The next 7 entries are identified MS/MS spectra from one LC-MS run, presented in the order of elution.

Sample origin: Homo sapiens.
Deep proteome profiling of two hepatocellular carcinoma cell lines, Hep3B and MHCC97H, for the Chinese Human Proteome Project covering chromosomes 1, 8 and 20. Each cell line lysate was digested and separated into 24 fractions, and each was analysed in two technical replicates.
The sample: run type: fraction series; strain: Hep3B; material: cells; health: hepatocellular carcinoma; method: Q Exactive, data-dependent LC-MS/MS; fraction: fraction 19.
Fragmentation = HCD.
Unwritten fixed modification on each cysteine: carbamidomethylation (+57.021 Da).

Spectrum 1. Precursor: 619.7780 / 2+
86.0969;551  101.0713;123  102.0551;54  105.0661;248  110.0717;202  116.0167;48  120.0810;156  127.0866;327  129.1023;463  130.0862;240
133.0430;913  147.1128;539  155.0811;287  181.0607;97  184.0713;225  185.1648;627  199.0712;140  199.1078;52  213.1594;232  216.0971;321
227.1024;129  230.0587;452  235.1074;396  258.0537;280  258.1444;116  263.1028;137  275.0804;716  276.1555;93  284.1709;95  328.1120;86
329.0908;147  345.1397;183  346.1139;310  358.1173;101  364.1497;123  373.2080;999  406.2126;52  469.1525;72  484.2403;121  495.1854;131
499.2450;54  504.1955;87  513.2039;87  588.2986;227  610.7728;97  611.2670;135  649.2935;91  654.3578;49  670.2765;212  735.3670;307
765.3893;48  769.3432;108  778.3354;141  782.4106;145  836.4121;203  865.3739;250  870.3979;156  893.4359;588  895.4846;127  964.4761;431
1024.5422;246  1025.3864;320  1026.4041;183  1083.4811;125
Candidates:
1. CNAGTFSQPEK: high, 99%
Mass error: +1.4 ppm
Residues whose order the peaks leave open: C1-N2, S7-Q8
Fragment assignments:
86.0969;551 [unassigned]  101.0713;123 [imm Q]  102.0551;54 [imm E]  105.0661;248 [unassigned]  110.0717;202 [unassigned]  116.0167;48 [unassigned]  120.0810;156 [imm F]  127.0866;327 [unassigned]  129.1023;463 [y_1-H2O+]  130.0862;240 [y_1-NH3+]
133.0430;913 [a_1+]  147.1128;539 [y_1+]  155.0811;287 [unassigned]  181.0607;97 [unassigned]  184.0713;225 [unassigned]  185.1648;627 [unassigned]  199.0712;140 [unassigned]  199.1078;52 [PE-CO internal]  213.1594;232 [unassigned]  216.0971;321 [SQ internal]
227.1024;129 [PE internal]  230.0587;452 [unassigned]  235.1074;396 [FS internal]  258.0537;280 [b_2-NH3+]  258.1444;116 [y_2-H2O+]  263.1028;137 [unassigned]  275.0804;716 [b_2+]  276.1555;93 [y_2+]  284.1709;95 [unassigned]  328.1120;86 [unassigned]
329.0908;147 [b_3-NH3+]  345.1397;183 [unassigned]  346.1139;310 [b_3+]  358.1173;101 [unassigned]  364.1497;123 [unassigned]  373.2080;999 [y_3+]  406.2126;52 [unassigned]  469.1525;72 [unassigned]  484.2403;121 [y_4-NH3+]  495.1854;131 [unassigned]
499.2450;54 [unassigned]  504.1955;87 [unassigned]  513.2039;87 [unassigned]  588.2986;227 [y_5+]  610.7728;97 [precursor-H2O++]  611.2670;135 [precursor-NH3++]  649.2935;91 [unassigned]  654.3578;49 [unassigned]  670.2765;212 [unassigned]  735.3670;307 [y_6+]
765.3893;48 [unassigned]  769.3432;108 [unassigned]  778.3354;141 [unassigned]  782.4106;145 [unassigned]  836.4121;203 [y_7+]  865.3739;250 [unassigned]  870.3979;156 [unassigned]  893.4359;588 [y_8+]  895.4846;127 [unassigned]  964.4761;431 [y_9+]
1024.5422;246 [unassigned]  1025.3864;320 [unassigned]  1026.4041;183 [unassigned]  1083.4811;125 [unassigned]

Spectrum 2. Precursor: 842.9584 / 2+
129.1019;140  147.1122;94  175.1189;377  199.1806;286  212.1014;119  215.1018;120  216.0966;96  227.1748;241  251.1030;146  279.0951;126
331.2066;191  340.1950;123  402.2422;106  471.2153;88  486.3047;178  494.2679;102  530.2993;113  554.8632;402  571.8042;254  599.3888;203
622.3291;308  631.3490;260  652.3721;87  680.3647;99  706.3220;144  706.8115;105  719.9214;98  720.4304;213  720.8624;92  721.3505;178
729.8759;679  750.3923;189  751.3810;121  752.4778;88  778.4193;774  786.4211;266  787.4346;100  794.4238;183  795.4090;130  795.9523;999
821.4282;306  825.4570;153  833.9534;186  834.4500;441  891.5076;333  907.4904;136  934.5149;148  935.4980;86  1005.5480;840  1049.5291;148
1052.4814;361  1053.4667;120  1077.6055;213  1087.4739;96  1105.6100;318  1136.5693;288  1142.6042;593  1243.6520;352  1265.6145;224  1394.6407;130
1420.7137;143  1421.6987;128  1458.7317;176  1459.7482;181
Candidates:
1. ILSQTHNIFTQAGVR: high, 99%
Mass error: -2.0 ppm
Residues whose order the peaks leave open: S3-Q4, G13-V14
Fragment assignments:
129.1019;140 [unassigned]  147.1122;94 [unassigned]  175.1189;377 [y_1+]  199.1806;286 [a_2+]  212.1014;119 [unassigned]  215.1018;120 [unassigned]  216.0966;96 [SQ internal]  227.1748;241 [b_2+]  251.1030;146 [unassigned]  279.0951;126 [unassigned]
331.2066;191 [y_3+]  340.1950;123 [unassigned]  402.2422;106 [y_4+]  471.2153;88 [unassigned]  486.3047;178 [unassigned]  494.2679;102 [y_9-H2O++]  530.2993;113 [y_5+]  554.8632;402 [unassigned]  571.8042;254 [y_10++]  599.3888;203 [unassigned]
622.3291;308 [y_11++]  631.3490;260 [y_6+]  652.3721;87 [a_6+]  680.3647;99 [b_6+]  706.3220;144 [unassigned]  706.8115;105 [unassigned]  719.9214;98 [unassigned]  720.4304;213 [unassigned]  720.8624;92 [y_13-H2O++]  721.3505;178 [y_13-NH3++]
729.8759;679 [y_13++]  750.3923;189 [unassigned]  751.3810;121 [unassigned]  752.4778;88 [unassigned]  778.4193;774 [y_7+]  786.4211;266 [y_14++]  787.4346;100 [unassigned]  794.4238;183 [b_7+]  795.4090;130 [unassigned]  795.9523;999 [unassigned]
821.4282;306 [unassigned]  825.4570;153 [unassigned]  833.9534;186 [precursor-H2O++]  834.4500;441 [precursor-NH3++]  891.5076;333 [y_8+]  907.4904;136 [b_8+]  934.5149;148 [unassigned]  935.4980;86 [unassigned]  1005.5480;840 [y_9+]  1049.5291;148 [unassigned]
1052.4814;361 [unassigned]  1053.4667;120 [unassigned]  1077.6055;213 [unassigned]  1087.4739;96 [unassigned]  1105.6100;318 [unassigned]  1136.5693;288 [unassigned]  1142.6042;593 [y_10+]  1243.6520;352 [y_11+]  1265.6145;224 [unassigned]  1394.6407;130 [unassigned]
1420.7137;143 [unassigned]  1421.6987;128 [unassigned]  1458.7317;176 [y_13+]  1459.7482;181 [unassigned]

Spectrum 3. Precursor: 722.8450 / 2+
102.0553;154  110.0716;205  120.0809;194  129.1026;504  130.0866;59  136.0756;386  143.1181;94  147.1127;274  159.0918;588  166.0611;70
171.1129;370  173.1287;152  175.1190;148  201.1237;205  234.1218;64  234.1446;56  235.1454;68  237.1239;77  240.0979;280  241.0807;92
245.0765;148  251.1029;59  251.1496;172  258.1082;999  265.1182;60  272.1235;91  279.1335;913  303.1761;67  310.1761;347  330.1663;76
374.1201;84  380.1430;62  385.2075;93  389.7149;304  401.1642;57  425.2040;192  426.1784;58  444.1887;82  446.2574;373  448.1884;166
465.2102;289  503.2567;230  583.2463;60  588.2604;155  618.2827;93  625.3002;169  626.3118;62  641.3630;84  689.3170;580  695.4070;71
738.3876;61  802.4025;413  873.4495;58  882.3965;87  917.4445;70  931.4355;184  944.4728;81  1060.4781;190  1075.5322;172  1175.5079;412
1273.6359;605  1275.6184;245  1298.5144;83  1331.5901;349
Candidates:
1. IGVDEEITYDYK: high, 99%
Mass error: -1.0 ppm
Residues whose order the peaks leave open: none
Fragment assignments:
102.0553;154 [imm E]  110.0716;205 [unassigned]  120.0809;194 [unassigned]  129.1026;504 [y_1-H2O+]  130.0866;59 [y_1-NH3+]  136.0756;386 [imm Y]  143.1181;94 [a_2+]  147.1127;274 [y_1+]  159.0918;588 [unassigned]  166.0611;70 [unassigned]
171.1129;370 [b_2+]  173.1287;152 [unassigned]  175.1190;148 [unassigned]  201.1237;205 [unassigned]  234.1218;64 [unassigned]  234.1446;56 [unassigned]  235.1454;68 [unassigned]  237.1239;77 [unassigned]  240.0979;280 [unassigned]  241.0807;92 [unassigned]
245.0765;148 [unassigned]  251.1029;59 [unassigned]  251.1496;172 [unassigned]  258.1082;999 [unassigned]  265.1182;60 [unassigned]  272.1235;91 [GVD internal]  279.1335;913 [unassigned]  303.1761;67 [unassigned]  310.1761;347 [y_2+]  330.1663;76 [unassigned]
374.1201;84 [DEE internal]  380.1430;62 [TYD internal]  385.2075;93 [b_4+]  389.7149;304 [unassigned]  401.1642;57 [GVDE internal]  425.2040;192 [y_3+]  426.1784;58 [unassigned]  444.1887;82 [unassigned]  446.2574;373 [unassigned]  448.1884;166 [unassigned]
465.2102;289 [unassigned]  503.2567;230 [unassigned]  583.2463;60 [unassigned]  588.2604;155 [y_4+]  618.2827;93 [unassigned]  625.3002;169 [unassigned]  626.3118;62 [unassigned]  641.3630;84 [unassigned]  689.3170;580 [y_5+]  695.4070;71 [unassigned]
738.3876;61 [unassigned]  802.4025;413 [y_6+]  873.4495;58 [unassigned]  882.3965;87 [unassigned]  917.4445;70 [unassigned]  931.4355;184 [y_7+]  944.4728;81 [unassigned]  1060.4781;190 [y_8+]  1075.5322;172 [unassigned]  1175.5079;412 [y_9+]
1273.6359;605 [unassigned]  1275.6184;245 [unassigned]  1298.5144;83 [unassigned]  1331.5901;349 [y_11+]

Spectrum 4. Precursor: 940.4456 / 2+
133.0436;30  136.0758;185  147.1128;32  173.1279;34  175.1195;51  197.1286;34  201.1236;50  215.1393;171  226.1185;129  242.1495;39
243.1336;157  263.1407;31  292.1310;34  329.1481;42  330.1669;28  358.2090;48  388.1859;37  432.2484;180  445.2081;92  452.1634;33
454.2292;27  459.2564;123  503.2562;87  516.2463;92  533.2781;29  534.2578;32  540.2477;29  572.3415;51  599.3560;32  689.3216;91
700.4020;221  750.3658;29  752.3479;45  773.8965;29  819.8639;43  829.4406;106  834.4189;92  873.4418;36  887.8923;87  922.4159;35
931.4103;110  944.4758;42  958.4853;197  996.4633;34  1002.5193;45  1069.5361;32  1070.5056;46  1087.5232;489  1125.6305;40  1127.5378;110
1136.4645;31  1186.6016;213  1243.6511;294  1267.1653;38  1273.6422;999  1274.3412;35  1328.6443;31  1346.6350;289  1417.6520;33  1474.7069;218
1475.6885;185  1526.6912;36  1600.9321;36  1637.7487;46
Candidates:
1. ELYGACVEEEGALTGGPK: fairly high, 90%
Mass error: +5.2 ppm
Residues whose order the peaks leave open: E1-L2, G11-A12, G15-P17
Fragment assignments:
133.0436;30 [imm C(cam)]  136.0758;185 [imm Y]  147.1128;32 [y_1+]  173.1279;34 [unassigned]  175.1195;51 [unassigned]  197.1286;34 [unassigned]  201.1236;50 [unassigned]  215.1393;171 [a_2+]  226.1185;129 [unassigned]  242.1495;39 [GAL internal]
243.1336;157 [b_2+]  263.1407;31 [unassigned]  292.1310;34 [YGA internal]  329.1481;42 [unassigned]  330.1669;28 [unassigned]  358.2090;48 [y_4+]  388.1859;37 [b_3-H2O+]  432.2484;180 [unassigned]  445.2081;92 [b_4-H2O+]  452.1634;33 [YGAC internal]
454.2292;27 [unassigned]  459.2564;123 [y_5+]  503.2562;87 [unassigned]  516.2463;92 [b_5-H2O+]  533.2781;29 [unassigned]  534.2578;32 [b_5+]  540.2477;29 [unassigned]  572.3415;51 [y_6+]  599.3560;32 [unassigned]  689.3216;91 [unassigned]
700.4020;221 [y_8+]  750.3658;29 [unassigned]  752.3479;45 [unassigned]  773.8965;29 [unassigned]  819.8639;43 [unassigned]  829.4406;106 [y_9+]  834.4189;92 [unassigned]  873.4418;36 [unassigned]  887.8923;87 [unassigned]  922.4159;35 [unassigned]
931.4103;110 [unassigned]  944.4758;42 [unassigned]  958.4853;197 [y_10+]  996.4633;34 [unassigned]  1002.5193;45 [unassigned]  1069.5361;32 [unassigned]  1070.5056;46 [y_11-NH3+]  1087.5232;489 [y_11+]  1125.6305;40 [unassigned]  1127.5378;110 [unassigned]
1136.4645;31 [unassigned]  1186.6016;213 [y_12+]  1243.6511;294 [unassigned]  1267.1653;38 [unassigned]  1273.6422;999 [unassigned]  1274.3412;35 [unassigned]  1328.6443;31 [unassigned]  1346.6350;289 [y_13+]  1417.6520;33 [y_14+]  1474.7069;218 [y_15+]
1475.6885;185 [unassigned]  1526.6912;36 [unassigned]  1600.9321;36 [unassigned]  1637.7487;46 [y_16+]

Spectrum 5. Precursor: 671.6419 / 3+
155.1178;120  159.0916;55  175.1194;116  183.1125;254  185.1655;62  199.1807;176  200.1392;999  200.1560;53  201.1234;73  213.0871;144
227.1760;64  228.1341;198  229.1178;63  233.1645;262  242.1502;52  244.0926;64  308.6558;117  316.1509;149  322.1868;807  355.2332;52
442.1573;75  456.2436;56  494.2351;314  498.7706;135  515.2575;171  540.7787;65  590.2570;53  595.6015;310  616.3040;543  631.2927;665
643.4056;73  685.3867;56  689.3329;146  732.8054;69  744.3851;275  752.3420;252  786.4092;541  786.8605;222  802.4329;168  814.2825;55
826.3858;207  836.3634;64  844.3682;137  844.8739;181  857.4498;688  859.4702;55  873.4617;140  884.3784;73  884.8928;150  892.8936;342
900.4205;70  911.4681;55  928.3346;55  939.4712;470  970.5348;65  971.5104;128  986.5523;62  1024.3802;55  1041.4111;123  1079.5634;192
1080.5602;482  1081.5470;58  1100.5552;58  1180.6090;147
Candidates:
1. NLPDNDNEENLIHGDFR isolated at M+1: fairly high, 90%
Residues whose order the peaks leave open: N1-L2, N5-E8, N10-L11, G14-D15
Fragment assignments:
155.1178;120 [unassigned]  159.0916;55 [unassigned]  175.1194;116 [y_1+]  183.1125;254 [unassigned]  185.1655;62 [unassigned]  199.1807;176 [LI-CO internal]  200.1392;999 [a_2+]  200.1560;53 [unassigned]  201.1234;73 [unassigned]  213.0871;144 [PD internal]
227.1760;64 [LI internal]  228.1341;198 [b_2+]  229.1178;63 [unassigned]  233.1645;262 [unassigned]  242.1502;52 [unassigned]  244.0926;64 [NE internal]  308.6558;117 [unassigned]  316.1509;149 [y_5++]  322.1868;807 [y_2+]  355.2332;52 [unassigned]
442.1573;75 [PDND internal]  456.2436;56 [unassigned]  494.2351;314 [y_4+]  498.7706;135 [unassigned]  515.2575;171 [unassigned]  540.7787;65 [unassigned]  590.2570;53 [unassigned]  595.6015;310 [y_15+++]  616.3040;543 [unassigned]  631.2927;665 [y_5+]
643.4056;73 [unassigned]  685.3867;56 [unassigned]  689.3329;146 [unassigned]  732.8054;69 [unassigned]  744.3851;275 [y_6+]  752.3420;252 [unassigned]  786.4092;541 [unassigned]  786.8605;222 [y_13++]  802.4329;168 [unassigned]  814.2825;55 [unassigned]
826.3858;207 [unassigned]  836.3634;64 [unassigned]  844.3682;137 [y_14++]  844.8739;181 [y_14++ isotope]  857.4498;688 [unassigned]  859.4702;55 [unassigned]  873.4617;140 [unassigned]  884.3784;73 [y_15-NH3++]  884.8928;150 [unassigned]  892.8936;342 [y_15++]
900.4205;70 [unassigned]  911.4681;55 [unassigned]  928.3346;55 [unassigned]  939.4712;470 [unassigned]  970.5348;65 [unassigned]  971.5104;128 [y_8+]  986.5523;62 [unassigned]  1024.3802;55 [b_9-NH3+]  1041.4111;123 [b_9+]  1079.5634;192 [unassigned]
1080.5602;482 [unassigned]  1081.5470;58 [unassigned]  1100.5552;58 [y_9+]  1180.6090;147 [unassigned]

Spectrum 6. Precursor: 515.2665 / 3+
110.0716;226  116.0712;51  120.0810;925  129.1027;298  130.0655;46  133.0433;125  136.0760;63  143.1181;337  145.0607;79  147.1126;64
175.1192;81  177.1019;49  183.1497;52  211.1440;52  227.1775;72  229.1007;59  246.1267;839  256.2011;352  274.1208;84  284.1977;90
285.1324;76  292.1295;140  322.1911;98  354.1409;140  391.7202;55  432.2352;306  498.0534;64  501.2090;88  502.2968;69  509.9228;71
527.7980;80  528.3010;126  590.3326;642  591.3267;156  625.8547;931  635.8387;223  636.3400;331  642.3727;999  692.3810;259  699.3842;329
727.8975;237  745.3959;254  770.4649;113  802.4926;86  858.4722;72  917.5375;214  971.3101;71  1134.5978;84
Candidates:
1. CLTDHFKPLWAR: high, 99%
Mass error: +0.7 ppm
Residues whose order the peaks leave open: T3-D4, P8-L9, W10-A11
Fragment assignments:
110.0716;226 [imm H]  116.0712;51 [unassigned]  120.0810;925 [imm F]  129.1027;298 [unassigned]  130.0655;46 [unassigned]  133.0433;125 [a_1+]  136.0760;63 [unassigned]  143.1181;337 [unassigned]  145.0607;79 [unassigned]  147.1126;64 [unassigned]
175.1192;81 [y_1+]  177.1019;49 [unassigned]  183.1497;52 [PL-CO internal]  211.1440;52 [PL internal]  227.1775;72 [unassigned]  229.1007;59 [unassigned]  246.1267;839 [a_2+]  256.2011;352 [unassigned]  274.1208;84 [b_2+]  284.1977;90 [unassigned]
285.1324;76 [HF internal]  292.1295;140 [unassigned]  322.1911;98 [unassigned]  354.1409;140 [TDH internal]  391.7202;55 [unassigned]  432.2352;306 [y_3+]  498.0534;64 [unassigned]  501.2090;88 [TDHF internal]  502.2968;69 [unassigned]  509.9228;71 [unassigned]
527.7980;80 [y_8++]  528.3010;126 [unassigned]  590.3326;642 [unassigned]  591.3267;156 [unassigned]  625.8547;931 [unassigned]  635.8387;223 [y_10++]  636.3400;331 [y_10++ isotope]  642.3727;999 [y_5+]  692.3810;259 [y_11++]  699.3842;329 [unassigned]
727.8975;237 [unassigned]  745.3959;254 [unassigned]  770.4649;113 [y_6+]  802.4926;86 [unassigned]  858.4722;72 [unassigned]  917.5375;214 [y_7+]  971.3101;71 [unassigned]  1134.5978;84 [unassigned]

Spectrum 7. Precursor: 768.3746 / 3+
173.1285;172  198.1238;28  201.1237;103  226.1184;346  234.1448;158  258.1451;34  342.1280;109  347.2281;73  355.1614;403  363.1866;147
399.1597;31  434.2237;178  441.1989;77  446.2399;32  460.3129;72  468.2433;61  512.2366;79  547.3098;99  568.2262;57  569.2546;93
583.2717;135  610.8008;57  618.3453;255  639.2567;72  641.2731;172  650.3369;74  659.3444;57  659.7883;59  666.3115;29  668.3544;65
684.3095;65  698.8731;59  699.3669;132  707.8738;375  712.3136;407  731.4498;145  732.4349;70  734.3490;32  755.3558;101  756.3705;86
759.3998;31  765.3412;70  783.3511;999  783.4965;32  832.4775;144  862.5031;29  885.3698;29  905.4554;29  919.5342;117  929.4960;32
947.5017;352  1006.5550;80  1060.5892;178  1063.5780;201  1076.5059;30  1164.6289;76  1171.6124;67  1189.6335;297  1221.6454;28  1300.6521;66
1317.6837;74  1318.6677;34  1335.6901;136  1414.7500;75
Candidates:
1. [Acetyl]-M[Oxidation]EEVAEAAPQELDTIALASEK: fairly high, 90%
Mass error: +5.8 ppm
Residues whose order the peaks leave open: M1-A8, T14-I15, S19-K21
Fragment assignments:
173.1285;172 [unassigned]  198.1238;28 [unassigned]  201.1237;103 [unassigned]  226.1184;346 [unassigned]  234.1448;158 [unassigned]  258.1451;34 [y_2-H2O+]  342.1280;109 [unassigned]  347.2281;73 [unassigned]  355.1614;403 [PQE internal]  363.1866;147 [y_3+]
399.1597;31 [unassigned]  434.2237;178 [y_4+]  441.1989;77 [unassigned]  446.2399;32 [unassigned]  460.3129;72 [unassigned]  468.2433;61 [PQEL internal]  512.2366;79 [unassigned]  547.3098;99 [y_5+]  568.2262;57 [unassigned]  569.2546;93 [unassigned]
583.2717;135 [PQELD internal]  610.8008;57 [unassigned]  618.3453;255 [y_6+]  639.2567;72 [unassigned]  641.2731;172 [unassigned]  650.3369;74 [y_12-H2O++]  659.3444;57 [y_12++]  659.7883;59 [unassigned]  666.3115;29 [unassigned]  668.3544;65 [unassigned]
684.3095;65 [unassigned]  698.8731;59 [y_13-H2O++]  699.3669;132 [y_13-NH3++]  707.8738;375 [y_13++]  712.3136;407 [unassigned]  731.4498;145 [unassigned]  732.4349;70 [unassigned]  734.3490;32 [unassigned]  755.3558;101 [unassigned]  756.3705;86 [unassigned]
759.3998;31 [unassigned]  765.3412;70 [unassigned]  783.3511;999 [unassigned]  783.4965;32 [unassigned]  832.4775;144 [y_8+]  862.5031;29 [unassigned]  885.3698;29 [unassigned]  905.4554;29 [unassigned]  919.5342;117 [unassigned]  929.4960;32 [y_9-H2O+]
947.5017;352 [y_9+]  1006.5550;80 [unassigned]  1060.5892;178 [y_10+]  1063.5780;201 [unassigned]  1076.5059;30 [unassigned]  1164.6289;76 [unassigned]  1171.6124;67 [y_11-H2O+]  1189.6335;297 [y_11+]  1221.6454;28 [unassigned]  1300.6521;66 [y_12-NH3+]
1317.6837;74 [y_12+]  1318.6677;34 [unassigned]  1335.6901;136 [unassigned]  1414.7500;75 [y_13+]